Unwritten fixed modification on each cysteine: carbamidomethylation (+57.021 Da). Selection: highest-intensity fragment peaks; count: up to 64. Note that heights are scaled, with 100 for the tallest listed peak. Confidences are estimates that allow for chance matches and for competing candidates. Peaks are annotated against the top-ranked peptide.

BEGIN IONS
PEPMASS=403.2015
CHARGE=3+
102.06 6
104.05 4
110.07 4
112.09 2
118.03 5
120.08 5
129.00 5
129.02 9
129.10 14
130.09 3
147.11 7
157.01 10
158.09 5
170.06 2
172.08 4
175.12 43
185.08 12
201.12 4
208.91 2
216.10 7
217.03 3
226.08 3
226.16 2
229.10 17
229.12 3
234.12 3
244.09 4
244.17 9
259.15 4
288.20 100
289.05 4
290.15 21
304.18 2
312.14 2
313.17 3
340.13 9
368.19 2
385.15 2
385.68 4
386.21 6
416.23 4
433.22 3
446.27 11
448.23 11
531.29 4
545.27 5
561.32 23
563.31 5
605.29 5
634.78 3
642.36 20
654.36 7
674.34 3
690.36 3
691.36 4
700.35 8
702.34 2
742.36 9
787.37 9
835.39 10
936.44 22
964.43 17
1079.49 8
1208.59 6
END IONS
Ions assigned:
a7 936.44
b7 964.43
y1-H2O 129.10
b6 835.39
y2 244.17
y1 147.11
imm(E) 102.06
imm(F) 120.08
imm(M) 104.05
b3 433.22
y1-NH3 130.09
y2-H2O 226.16
b2 304.18
imm(R-NH3) 112.09
Assignment: RFEMDREPK (90%)
Mods: none
Error: +0.9 ppm
Cleavages seen: 5 of 8
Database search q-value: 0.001
Organism: Homo sapiens
Observed mass: 1206.583 Da

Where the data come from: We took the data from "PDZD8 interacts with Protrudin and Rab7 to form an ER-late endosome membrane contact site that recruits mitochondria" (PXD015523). Taxonomy: Homo sapiens. Sample details: strain: HCT116; material: cells; treatment: DSP crosslinking; extract: immunoprecipitation, on-bead tryptic digest. Digestion: trypsin. Spectra were acquired on Q Exactive Plus. Charge deconvolution was applied to those fragments whose charge was readable.